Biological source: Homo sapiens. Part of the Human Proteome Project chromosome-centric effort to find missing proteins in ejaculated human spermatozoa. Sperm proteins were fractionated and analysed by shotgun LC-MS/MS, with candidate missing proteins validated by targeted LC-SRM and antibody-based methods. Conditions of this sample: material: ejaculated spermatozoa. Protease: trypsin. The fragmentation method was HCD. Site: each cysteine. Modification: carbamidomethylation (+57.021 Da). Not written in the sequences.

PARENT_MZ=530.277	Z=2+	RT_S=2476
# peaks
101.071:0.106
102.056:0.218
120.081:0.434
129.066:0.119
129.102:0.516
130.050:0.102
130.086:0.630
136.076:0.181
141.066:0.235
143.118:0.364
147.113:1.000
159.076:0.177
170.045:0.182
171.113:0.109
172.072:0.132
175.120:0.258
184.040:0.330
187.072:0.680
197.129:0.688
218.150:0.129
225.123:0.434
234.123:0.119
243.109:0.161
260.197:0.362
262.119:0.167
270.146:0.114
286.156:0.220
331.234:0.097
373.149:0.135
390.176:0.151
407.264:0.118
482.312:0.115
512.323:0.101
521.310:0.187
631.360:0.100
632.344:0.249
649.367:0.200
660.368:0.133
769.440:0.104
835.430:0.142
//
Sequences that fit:
  [-17.0265]-QLGEQNFIK (almost certain, 99%)
Chemical formula: C48H74N12O15
Calculated mass: 1058.5397 Da
Share of listed intensity explained: 72%
Residues the ladder does not order: Q1-L2, G3-E4
Explained peaks:
147.113  y1
197.129  a2
187.072  int GE
130.086  y1-NH3
129.102  y1-H2O
225.123  b2
120.081  immonium F
143.118  int LG-CO
260.197  y2
632.344  y5-NH3
102.056  immonium E
649.367  y5
521.310  y4
159.076  int GE-CO
262.119  int NF
243.109  int QN
390.176  int QNF
835.430  y7
234.123  int NF-CO
407.264  y3
171.113  int LG
101.071  immonium Q